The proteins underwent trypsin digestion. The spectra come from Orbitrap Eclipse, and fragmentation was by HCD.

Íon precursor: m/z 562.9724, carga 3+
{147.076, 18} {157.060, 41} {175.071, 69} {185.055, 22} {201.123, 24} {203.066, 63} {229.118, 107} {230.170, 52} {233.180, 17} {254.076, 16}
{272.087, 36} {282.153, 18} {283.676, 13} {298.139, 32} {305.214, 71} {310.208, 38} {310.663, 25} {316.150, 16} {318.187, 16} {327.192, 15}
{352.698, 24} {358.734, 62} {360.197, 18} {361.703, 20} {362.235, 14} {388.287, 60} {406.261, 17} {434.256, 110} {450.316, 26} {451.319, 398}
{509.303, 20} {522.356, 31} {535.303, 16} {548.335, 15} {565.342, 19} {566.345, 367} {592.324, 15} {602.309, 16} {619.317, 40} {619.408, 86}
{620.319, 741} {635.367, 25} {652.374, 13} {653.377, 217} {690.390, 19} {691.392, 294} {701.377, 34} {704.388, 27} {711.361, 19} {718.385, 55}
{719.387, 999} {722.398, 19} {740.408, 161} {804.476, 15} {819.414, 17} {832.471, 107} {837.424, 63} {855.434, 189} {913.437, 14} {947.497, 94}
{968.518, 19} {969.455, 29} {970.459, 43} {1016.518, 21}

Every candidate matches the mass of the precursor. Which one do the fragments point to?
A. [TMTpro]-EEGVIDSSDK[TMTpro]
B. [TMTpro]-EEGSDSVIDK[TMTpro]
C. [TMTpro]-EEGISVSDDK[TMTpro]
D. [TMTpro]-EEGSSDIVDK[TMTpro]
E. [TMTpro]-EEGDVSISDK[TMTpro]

A, namely [TMTpro]-EEGVIDSSDK[TMTpro].

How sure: high
Annotation:
m/z 451.319: y1
m/z 566.345: y2
m/z 283.676: y2^2+
m/z 653.377: y3
m/z 327.192: y3^2+
m/z 740.408: y4
m/z 855.434: y5
m/z 968.518: y6
m/z 434.256: b1
m/z 620.319: b3
m/z 719.387: b4
m/z 832.471: b5
m/z 947.497: b6
m/z 548.335: y2-H2O
m/z 635.367: y3-H2O
m/z 318.187: y3-H2O^2+
m/z 722.398: y4-H2O
m/z 361.703: y4-H2O^2+
m/z 837.424: y5-H2O
m/z 602.309: b3-H2O
m/z 701.377: b4-H2O
m/z 1016.518: b7-H2O
m/z 406.261: a1
m/z 535.303: a2
m/z 592.324: a3
m/z 691.392: a4
m/z 804.476: a5
m/z 147.076: SS-CO internal
m/z 157.060: SS-H2O internal
m/z 175.071: SS internal
m/z 185.055: DS-H2O internal
m/z 201.123: ID-CO internal
m/z 203.066: DS internal
m/z 229.118: ID internal
m/z 298.139: IDS-H2O internal
m/z 316.150: IDS internal
m/z 305.214: whole tag